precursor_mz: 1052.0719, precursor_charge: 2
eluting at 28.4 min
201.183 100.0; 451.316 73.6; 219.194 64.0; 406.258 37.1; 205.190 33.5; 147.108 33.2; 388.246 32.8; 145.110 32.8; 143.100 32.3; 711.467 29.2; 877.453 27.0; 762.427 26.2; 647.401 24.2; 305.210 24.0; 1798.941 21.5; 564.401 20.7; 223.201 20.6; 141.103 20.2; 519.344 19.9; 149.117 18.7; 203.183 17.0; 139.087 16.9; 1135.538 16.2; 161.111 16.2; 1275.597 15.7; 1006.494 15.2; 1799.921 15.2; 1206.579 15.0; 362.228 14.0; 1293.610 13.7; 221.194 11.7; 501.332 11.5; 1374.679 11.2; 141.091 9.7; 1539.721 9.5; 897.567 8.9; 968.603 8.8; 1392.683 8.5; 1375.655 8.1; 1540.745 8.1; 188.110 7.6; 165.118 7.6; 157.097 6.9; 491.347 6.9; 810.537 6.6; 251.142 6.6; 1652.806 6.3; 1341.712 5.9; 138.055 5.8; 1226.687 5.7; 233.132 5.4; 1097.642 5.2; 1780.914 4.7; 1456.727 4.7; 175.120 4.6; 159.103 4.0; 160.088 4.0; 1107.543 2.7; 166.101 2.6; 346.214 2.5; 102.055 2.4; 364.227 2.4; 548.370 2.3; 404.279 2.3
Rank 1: (itraq8)-TLQDDEEASVFLK(itraq8) (firm)
Calculated mass: 2102.1357 Da | Precursor mass error: -3.1 ppm | From protein: Hephaestin (A0A3Q1GL81) | Position in protein: 49-61 | Species: Acanthochromis polyacanthus | Observed mass: 2102.129 Da | Order not fixed by the main ion series: none
Peaks accounted for: y(1) = 451.32, b(1) = 406.26, y(3) = 711.47, b(5) = 877.45, b(4) = 762.43, b(3) = 647.40, tag ion = 305.21, y(2) = 564.40, b(2) = 519.34, b(7) = 1135.54, b(9)-H2O = 1275.60, b(6) = 1006.49, b(8) = 1206.58, b(9) = 1293.61, b(2)-H2O = 501.33, b(10)-H2O = 1374.68, y(5) = 897.57, y(6) = 968.60, b(10) = 1392.68, b(10)-NH3 = 1375.66, a(2) = 491.35, y(4) = 810.54, b(12) = 1652.81, y(9) = 1341.71, y(8) = 1226.69, y(7) = 1097.64, y(10) = 1456.73, a(7) = 1107.54, imm. E = 102.06

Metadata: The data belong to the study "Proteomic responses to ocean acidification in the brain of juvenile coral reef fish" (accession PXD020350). The sample originates from Acanthochromis polyacanthus. Recorded for this sample: material: whole brain; time: juvenile, 5 weeks old; extract: protein, tryptic peptides, SCX fractionated; mixed channels: control and elevated CO2 (short-term, long-term, inter-generational) for sensitive and tolerant parental phenotypes. The digest was prepared with trypsin. Instrument | Q Exactive HF.